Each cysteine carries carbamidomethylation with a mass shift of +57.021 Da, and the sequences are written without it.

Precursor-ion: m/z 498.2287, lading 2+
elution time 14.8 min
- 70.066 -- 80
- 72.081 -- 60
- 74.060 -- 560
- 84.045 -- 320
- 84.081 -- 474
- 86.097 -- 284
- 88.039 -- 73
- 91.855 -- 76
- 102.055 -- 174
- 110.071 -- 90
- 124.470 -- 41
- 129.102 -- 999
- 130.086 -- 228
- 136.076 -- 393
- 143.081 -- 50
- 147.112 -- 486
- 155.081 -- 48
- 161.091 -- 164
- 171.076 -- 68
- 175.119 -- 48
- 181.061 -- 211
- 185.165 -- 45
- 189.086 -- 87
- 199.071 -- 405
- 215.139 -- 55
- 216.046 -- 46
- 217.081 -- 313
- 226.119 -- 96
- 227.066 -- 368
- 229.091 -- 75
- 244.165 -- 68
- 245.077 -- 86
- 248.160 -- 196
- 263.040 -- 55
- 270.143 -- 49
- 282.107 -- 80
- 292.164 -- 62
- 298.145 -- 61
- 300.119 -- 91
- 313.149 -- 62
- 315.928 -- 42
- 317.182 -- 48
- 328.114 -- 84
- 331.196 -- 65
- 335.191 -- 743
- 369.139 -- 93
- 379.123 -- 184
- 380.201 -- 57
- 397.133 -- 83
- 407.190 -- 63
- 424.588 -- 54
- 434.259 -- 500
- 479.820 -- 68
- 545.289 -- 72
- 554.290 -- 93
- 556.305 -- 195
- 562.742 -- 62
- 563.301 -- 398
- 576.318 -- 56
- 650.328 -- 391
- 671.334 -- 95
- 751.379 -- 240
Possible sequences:
1. EDTSEVSTK, probability 99%
Modified residues: none; Chemical formula: C39H66N10O20; Theoretical neutral mass: 994.4455 Da; Backbone bonds with an ion: 7 of 8; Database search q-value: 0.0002; Taxon: Saccharomyces cerevisiae; Observed mass: 994.443 Da
Labelled peaks:
imm V 72.081
imm T 74.060
imm E-H2O 84.045
imm K-NH3 84.081
imm D 88.039
a1 102.055
y1-H2O 129.102
y1-NH3 130.086
y1 147.112
internal-TS-CO 161.091
internal-TS-H2O 171.076
internal-TS 189.086
a2 217.081
b2-H2O 227.066
b2 245.077
y2 248.160
y3-H2O 317.182
b3-H2O 328.114
y3 335.191
y4 434.259
y5-H2O 545.289
y5 563.301
y6 650.328
y7 751.379

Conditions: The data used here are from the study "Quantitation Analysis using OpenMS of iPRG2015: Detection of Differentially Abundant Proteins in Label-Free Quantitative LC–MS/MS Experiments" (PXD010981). The sample derives from Saccharomyces cerevisiae. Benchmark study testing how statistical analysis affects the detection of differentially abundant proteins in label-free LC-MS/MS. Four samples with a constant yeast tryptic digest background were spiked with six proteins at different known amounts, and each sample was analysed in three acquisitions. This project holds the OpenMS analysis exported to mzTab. Yeast tryptic digest (200 ng) spiked with six protein digests; reduced, iodoacetamide-alkylated, trypsin digested; 110 min C18 nanoLC gradient on Easy-nLC 1000; Q Exactive DDA top-10 HCD, profile mode. Sample conditions: strain: S288c (ATCC 204508); material: tryptic digest of whole cells with spiked-in protein digests; spike-in mixture: sample 1. The proteins had been digested by trypsin. Acquisition: HCD on Q Exactive.